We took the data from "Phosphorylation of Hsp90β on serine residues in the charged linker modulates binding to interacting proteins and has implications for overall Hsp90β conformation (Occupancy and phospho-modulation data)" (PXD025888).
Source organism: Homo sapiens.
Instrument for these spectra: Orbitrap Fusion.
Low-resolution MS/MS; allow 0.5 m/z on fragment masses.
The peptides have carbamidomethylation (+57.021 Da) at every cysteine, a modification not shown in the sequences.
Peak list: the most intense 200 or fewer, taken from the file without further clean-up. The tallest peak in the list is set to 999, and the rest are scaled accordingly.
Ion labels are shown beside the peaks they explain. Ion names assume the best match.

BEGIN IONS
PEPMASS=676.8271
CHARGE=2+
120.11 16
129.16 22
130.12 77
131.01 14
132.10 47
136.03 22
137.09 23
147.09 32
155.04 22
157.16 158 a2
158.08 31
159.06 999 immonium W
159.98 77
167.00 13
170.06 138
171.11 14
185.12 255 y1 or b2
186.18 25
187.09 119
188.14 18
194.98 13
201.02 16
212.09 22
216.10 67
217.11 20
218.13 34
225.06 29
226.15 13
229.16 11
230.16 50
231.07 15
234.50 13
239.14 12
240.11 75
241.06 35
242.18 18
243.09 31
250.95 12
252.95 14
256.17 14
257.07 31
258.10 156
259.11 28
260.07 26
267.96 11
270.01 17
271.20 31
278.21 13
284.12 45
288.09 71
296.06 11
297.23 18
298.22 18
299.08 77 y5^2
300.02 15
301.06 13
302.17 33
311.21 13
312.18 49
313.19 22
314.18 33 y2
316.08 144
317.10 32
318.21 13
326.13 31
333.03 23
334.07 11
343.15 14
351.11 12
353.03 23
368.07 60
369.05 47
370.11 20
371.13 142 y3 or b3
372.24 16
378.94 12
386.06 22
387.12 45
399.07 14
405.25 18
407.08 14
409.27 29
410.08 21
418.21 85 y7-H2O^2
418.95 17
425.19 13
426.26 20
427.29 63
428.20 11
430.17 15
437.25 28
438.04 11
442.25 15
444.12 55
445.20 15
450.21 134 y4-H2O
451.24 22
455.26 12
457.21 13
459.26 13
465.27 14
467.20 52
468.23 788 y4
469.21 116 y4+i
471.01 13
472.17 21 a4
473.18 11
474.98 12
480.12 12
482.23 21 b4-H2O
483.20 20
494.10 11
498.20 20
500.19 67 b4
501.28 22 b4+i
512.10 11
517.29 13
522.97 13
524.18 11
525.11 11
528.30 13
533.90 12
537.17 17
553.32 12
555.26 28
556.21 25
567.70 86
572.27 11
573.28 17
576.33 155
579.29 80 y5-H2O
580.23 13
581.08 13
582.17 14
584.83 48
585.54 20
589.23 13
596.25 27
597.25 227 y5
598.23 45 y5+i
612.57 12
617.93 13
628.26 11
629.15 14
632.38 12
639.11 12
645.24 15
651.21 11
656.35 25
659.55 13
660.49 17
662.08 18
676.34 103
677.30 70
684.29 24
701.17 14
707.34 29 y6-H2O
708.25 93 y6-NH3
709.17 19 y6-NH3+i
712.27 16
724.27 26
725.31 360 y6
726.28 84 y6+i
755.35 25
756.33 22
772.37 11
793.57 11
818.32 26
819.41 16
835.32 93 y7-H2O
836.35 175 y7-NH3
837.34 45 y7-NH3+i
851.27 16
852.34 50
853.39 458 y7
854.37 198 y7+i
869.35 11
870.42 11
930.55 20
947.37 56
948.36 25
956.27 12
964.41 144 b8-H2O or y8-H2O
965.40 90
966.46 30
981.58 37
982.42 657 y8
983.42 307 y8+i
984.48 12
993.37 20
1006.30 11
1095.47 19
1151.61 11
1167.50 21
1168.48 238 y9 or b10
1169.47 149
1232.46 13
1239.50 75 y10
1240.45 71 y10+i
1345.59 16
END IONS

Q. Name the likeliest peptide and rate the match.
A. LAWEQQEPGER(+10) (very strong, 99%)

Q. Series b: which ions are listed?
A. b4.